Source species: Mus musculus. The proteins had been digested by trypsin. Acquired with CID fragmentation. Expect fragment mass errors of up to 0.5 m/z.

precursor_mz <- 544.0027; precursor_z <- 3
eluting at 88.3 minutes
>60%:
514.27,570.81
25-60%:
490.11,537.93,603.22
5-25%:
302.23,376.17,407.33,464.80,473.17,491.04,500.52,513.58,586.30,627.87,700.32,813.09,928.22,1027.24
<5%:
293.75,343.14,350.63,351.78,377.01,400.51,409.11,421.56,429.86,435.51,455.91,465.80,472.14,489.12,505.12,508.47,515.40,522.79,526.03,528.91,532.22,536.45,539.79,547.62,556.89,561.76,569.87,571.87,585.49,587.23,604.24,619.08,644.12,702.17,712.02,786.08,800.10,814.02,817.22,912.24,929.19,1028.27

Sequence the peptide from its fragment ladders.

The precursor at m/z 544.0027, charge 3+, has a neutral mass of 1628.986 Da.

The y-ion series, read from the C-terminus, with a start of 19.018 (water plus a proton):
y1 376.17: +357.15 = K(+229.16)
y2 490.11: +113.94 = N
y3 603.22: +113.11 = L/I
y5 817.22: +214.00 = maybe D + V, or L/I + T; order not shown
Going from the last y ion to the whole peptide (MH+): 812.77 = an open gap

b ions read from the N-terminal end; the starting point is a proton (1.007):
b 700.32: +699.31 = maybe K(+229.16) + L/I, after taking off the terminal +229.16; order not shown
b 928.22: +227.90 = maybe D + L/I, or E + V, or M + P, or N + N; order not shown
b 1027.24: +99.02 = V
What remains between the final b ion and the whole peptide (MH+, less water)? 584.74 = an open gap

Between the cleavages of b 700.32 and y 817.22, by the precursor mass: 113.46 = L/I
Between the cleavages of b 928.22 and y 817.22, by the precursor mass: 114.44 = D

Combined: [gap 699.31]LDVLNK[+229.1629]. These steps give only the mass of each gap. L = Leu or Ile.

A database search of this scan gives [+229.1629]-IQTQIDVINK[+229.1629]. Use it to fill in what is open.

699.31 = [+229.1629]-IQTQ (calculated 699.412)
Peptide mass: 1628.987 Da (calculated).

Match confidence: 0.99
What each peak is:
- 302.23: y3++
- 351.78: y4++
- 376.17: y1
- 377.01: y1 iso1
- 407.33: b5++
- 409.11: y5++
- 464.80: b6++
- 473.17: y2-NH3
- 490.11: y2
- 491.04: y2 iso1
- 514.27: b7++
- 537.93: precursor-H2O+++
- 561.76: b8-H2O++
- 570.81: b8++
- 603.22: y3
- 604.24: y3 iso1
- 627.87: b9++
- 644.12: y9++
- 700.32: b4
- 817.22: y5
- 928.22: b6
- 929.19: b6 iso1
- 1027.24: b7
- 1028.27: b7 iso1